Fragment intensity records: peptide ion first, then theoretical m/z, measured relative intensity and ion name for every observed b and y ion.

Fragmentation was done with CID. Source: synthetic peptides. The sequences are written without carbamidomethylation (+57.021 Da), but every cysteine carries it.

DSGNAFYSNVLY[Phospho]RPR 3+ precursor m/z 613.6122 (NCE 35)
203.066; 6 (b_2)
336.155; 2 (y_4++)
374.131; 8 (b_4)
392.697; 5 (y_5++)
428.273; 13 (y_3)
442.231; 2 (y_6++)
445.168; 22 (b_5)
499.253; 5 (y_7++)
542.769; 29 (y_8++)
592.236; 12 (b_6)
624.300; 51 (y_9++)
671.302; 7 (y_4)
697.834; 90 (y_10++)
733.353; 81 (y_11++)
755.299; 2 (b_7)
784.387; 9 (y_5)
790.375; 23 (y_12++)
818.885; 100 (y_13++)
862.401; 2 (y_14++)

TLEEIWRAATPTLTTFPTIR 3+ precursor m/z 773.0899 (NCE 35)
243.655; 3 (y_4++)
344.182; 4 (b_3)
367.713; 3 (y_6++)
389.251; 4 (y_3)
418.237; 3 (y_7++)
464.748; 3 (b_7++)
473.224; 6 (b_4)
474.779; 1 (y_8++)
486.303; 76 (y_4)
500.267; 6 (b_8++)
535.785; 26 (b_9++)
573.830; 74 (y_10++)
586.308; 64 (b_5)
624.353; 100 (y_11++)
633.372; 79 (y_5)
634.835; 30 (b_11++)
659.872; 9 (y_12++)
685.359; 14 (b_12++)
695.390; 16 (y_13++)
734.420; 63 (y_6)
741.901; 29 (b_13++)
792.425; 26 (b_14++)
835.467; 99 (y_7)
842.949; 10 (b_15++)
866.481; 13 (y_15++)
916.483; 41 (b_16++)
923.023; 10 (y_16++)
928.489; 16 (b_7)
948.551; 14 (y_8)
965.009; 6 (b_17++)
987.544; 7 (y_17++)
999.526; 9 (b_8)
1015.533; 3 (b_18++)
1049.599; 13 (y_9)
1052.065; 23 (y_18++)
1070.563; 63 (b_9)
1072.075; 37 (b_19++)
1146.652; 49 (y_10)
1171.611; 90 (b_10)
1247.699; 13 (y_11)
1268.663; 1 (b_11)
1318.737; 1 (y_12)

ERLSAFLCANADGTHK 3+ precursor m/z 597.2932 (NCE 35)
243.637; 3 (b_4++)
279.156; 2 (b_5++)
284.172; 6 (y_2)
286.151; 3 (b_2)
314.656; 5 (y_6++)
352.690; 5 (b_6++)
371.678; 10 (y_7++)
385.219; 4 (y_3)
399.235; 6 (b_3)
407.196; 17 (y_8++)
409.232; 20 (b_7++)
442.241; 36 (y_4)
486.267; 5 (b_4)
487.211; 36 (y_9++)
489.247; 26 (b_8++)
524.766; 13 (b_9++)
543.753; 28 (y_10++)
557.304; 67 (b_5)
581.787; 17 (b_10++)
617.306; 33 (b_11++)
628.305; 45 (y_6)
652.806; 3 (y_12++)
674.819; 18 (b_12++)
696.322; 4 (y_13++)
703.330; 6 (b_13++)
704.373; 100 (b_6)
742.348; 85 (y_7)
752.864; 8 (y_14++)
753.854; 9 (b_14++)
813.385; 90 (y_8)
817.457; 99 (b_7)
822.383; 19 (b_15++)
830.915; 7 (y_15++)
973.416; 47 (y_9)
977.487; 19 (b_8)
1048.524; 11 (b_9)
1086.500; 3 (y_10)
1162.567; 2 (b_10)
1348.631; 2 (b_12)

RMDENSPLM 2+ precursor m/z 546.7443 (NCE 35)
263.142; 4 (y_2)
288.149; 1 (b_2)
360.195; 72 (y_3)
367.150; 2 (b_6++)
403.176; 2 (b_3)
415.677; 28 (b_7++)
447.227; 15 (y_4)
472.219; 45 (b_8++)
532.218; 5 (b_4)
561.270; 1 (y_5)
646.261; 14 (b_5)
690.313; 1 (y_6)
733.293; 100 (b_6)
805.340; 2 (y_7)
830.346; 2 (b_7)
943.430; 90 (b_8)

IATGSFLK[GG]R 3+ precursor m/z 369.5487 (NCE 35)
175.119; 6 (y_1)
185.128; 20 (b_2)
209.132; 2 (y_2++)
265.674; 11 (y_3++)
286.176; 2 (b_3)
339.208; 4 (y_4++)
382.724; 4 (y_5++)
411.235; 6 (y_6++)
417.257; 26 (y_2)
430.230; 1 (b_5)
461.759; 100 (y_7++)
466.764; 1 (b_8++)
497.277; 46 (y_8++)
530.341; 8 (y_3)
577.298; 7 (b_6)
677.409; 1 (y_4)